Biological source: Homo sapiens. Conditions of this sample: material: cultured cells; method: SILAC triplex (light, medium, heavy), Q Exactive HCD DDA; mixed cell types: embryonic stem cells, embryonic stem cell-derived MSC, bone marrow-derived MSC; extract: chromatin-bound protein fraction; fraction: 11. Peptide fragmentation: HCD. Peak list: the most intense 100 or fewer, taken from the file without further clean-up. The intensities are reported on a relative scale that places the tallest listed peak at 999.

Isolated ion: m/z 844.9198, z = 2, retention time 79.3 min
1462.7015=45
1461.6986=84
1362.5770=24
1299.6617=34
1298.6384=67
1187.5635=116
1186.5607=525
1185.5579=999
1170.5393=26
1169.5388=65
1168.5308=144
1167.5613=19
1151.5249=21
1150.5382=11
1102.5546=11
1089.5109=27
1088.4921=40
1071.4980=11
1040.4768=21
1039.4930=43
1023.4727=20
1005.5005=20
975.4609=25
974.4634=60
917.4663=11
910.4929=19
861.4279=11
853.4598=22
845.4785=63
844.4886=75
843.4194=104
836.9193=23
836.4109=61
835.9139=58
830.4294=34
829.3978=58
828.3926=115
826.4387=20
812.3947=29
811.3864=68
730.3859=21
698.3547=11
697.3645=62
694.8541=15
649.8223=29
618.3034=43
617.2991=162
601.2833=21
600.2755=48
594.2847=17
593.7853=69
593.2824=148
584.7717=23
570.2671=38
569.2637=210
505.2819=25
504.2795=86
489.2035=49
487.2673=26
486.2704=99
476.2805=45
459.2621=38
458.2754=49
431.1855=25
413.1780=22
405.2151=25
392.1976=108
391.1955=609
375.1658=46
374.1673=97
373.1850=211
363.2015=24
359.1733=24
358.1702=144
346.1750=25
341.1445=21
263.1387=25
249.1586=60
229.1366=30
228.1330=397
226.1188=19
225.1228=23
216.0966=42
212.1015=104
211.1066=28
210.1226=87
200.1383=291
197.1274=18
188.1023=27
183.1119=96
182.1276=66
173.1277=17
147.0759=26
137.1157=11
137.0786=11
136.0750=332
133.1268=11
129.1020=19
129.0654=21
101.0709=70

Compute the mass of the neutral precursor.
1687.825 Da, i.e. (m/z − 1.00728) × 2.

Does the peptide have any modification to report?
None.

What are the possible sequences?
QVYIPNYNKPNPNQ [99%]

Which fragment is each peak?
a1 (101.0709); y1-H2O (129.0654); imm. Y (136.0750); imm. Y M+1 (137.0786); y1 (147.0759); a2 (200.1383); b2-H2O (210.1226); b2-NH3 (211.1066); PN internal (212.1015); b2 (228.1330); b2 M+1 (229.1366); VY internal (263.1387); y3-NH3 (341.1445); y3 (358.1702); y3 M+1 (359.1733); a3 (363.2015); b3-H2O (373.1850); b3-NH3 (374.1673); PNY internal (375.1658); b3 (391.1955); b3 M+1 (392.1976); a4 (476.2805); b4-H2O (486.2704); PNYN internal (489.2035); b4 (504.2795); b4 M+1 (505.2819); y5 (569.2637); y5 M+1 (570.2671); y10-NH3++ (584.7717); y10++ (593.2824); y10++ M+1 (593.7853); y10++ M+2 (594.2847); PNYNK internal (617.2991); PNYNK internal M+1 (618.3034); y11++ (649.8223); y6 (697.3645); b6-NH3 (698.3547); precursor-H2O++ (835.9139); precursor-H2O++ M+1 (836.4109); precursor-H2O++ M+2 (836.9193); y8 (974.4634); y8 M+1 (975.4609); b9-H2O (1102.5546); y10-NH3 (1168.5308); y10-NH3 M+1 (1169.5388); y10-NH3 M+2 (1170.5393); y10 (1185.5579); y10 M+1 (1186.5607); y10 M+2 (1187.5635); y11 (1298.6384); y12 (1461.6986); y12 M+1 (1462.7015)

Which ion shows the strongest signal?
m/z 1185.5579 is assigned as y10, that is, the last 10 residues (PNYNKPNPNQ), charge 1+.

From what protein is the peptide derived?
Metastasis-associated protein MTA1 (MTA1, Q13330), residues 353 to 366.

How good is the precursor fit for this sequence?
Theoretical m/z 844.9232; mass error -4.0 ppm.